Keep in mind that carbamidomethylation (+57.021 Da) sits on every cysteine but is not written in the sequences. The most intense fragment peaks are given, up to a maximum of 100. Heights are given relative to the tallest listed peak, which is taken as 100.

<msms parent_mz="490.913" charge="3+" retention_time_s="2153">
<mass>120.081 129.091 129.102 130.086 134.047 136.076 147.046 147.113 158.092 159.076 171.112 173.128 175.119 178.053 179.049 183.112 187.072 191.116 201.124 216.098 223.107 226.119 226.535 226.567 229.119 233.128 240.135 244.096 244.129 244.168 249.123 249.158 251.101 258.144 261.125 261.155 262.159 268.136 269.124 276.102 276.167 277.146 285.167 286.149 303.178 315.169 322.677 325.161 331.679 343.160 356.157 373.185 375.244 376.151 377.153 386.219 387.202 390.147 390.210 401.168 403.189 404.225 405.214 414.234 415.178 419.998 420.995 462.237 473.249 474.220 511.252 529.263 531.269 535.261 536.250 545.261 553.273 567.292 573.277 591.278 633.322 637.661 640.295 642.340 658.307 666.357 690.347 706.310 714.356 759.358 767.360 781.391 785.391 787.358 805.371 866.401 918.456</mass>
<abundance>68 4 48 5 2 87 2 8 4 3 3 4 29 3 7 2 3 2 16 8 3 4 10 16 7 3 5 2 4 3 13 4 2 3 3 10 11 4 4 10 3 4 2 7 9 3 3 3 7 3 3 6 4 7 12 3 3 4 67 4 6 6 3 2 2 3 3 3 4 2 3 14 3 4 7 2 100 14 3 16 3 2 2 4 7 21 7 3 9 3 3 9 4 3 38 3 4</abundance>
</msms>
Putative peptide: FEKGEVDIYSQR, probability 99%
PTMs: none
Monoisotopic mass: 1469.7151 Da
Bond coverage: 9 of 11
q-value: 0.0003
Organism: Fervidobacterium changbaicum
Annotation: 175.119 is y1 +R, 303.178 is y2 +Q, 390.210 is y3 +S, 553.273 is y4 +Y, 666.357 is y5 +I, 781.391 is y6 +D, 405.214 is b3 +FEK, 462.237 is b4 +G, 591.278 is b5 +E, 690.347 is b6 +V, 805.371 is b7 +D, 403.189 is b7++, 918.456 is b8 +I, 158.092 is y1-NH3, 285.167 is y2-H2O, 286.149 is y2-NH3, 373.185 is y3-NH3, 535.261 is y4-H2O, 536.250 is y4-NH3, 268.136 is y4-H2O++, 387.202 is b3-H2O, 223.107 is b4-NH3++, 787.358 is b7-H2O, 640.295 is b11-NH3++, 249.123 is a2, 159.076 is internal GE-CO, 187.072 is internal GE, 201.124 is internal EV-CO, 216.098 is internal SQ, 229.119 is internal EV, 240.135 is internal EK-H2O, 251.101 is internal YS, 258.144 is internal EK, 315.169 is internal EKG, 401.168 is internal GEVD, 414.234 is internal KGEV, 120.081 is imm F, 136.076 is imm Y

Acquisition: The analysed material came from Fervidobacterium changbaicum. Experimental condition: strain: CBS-1; genome: CP026721. For digestion, trypsin was used. The instrument used was Orbitrap Exploris 480.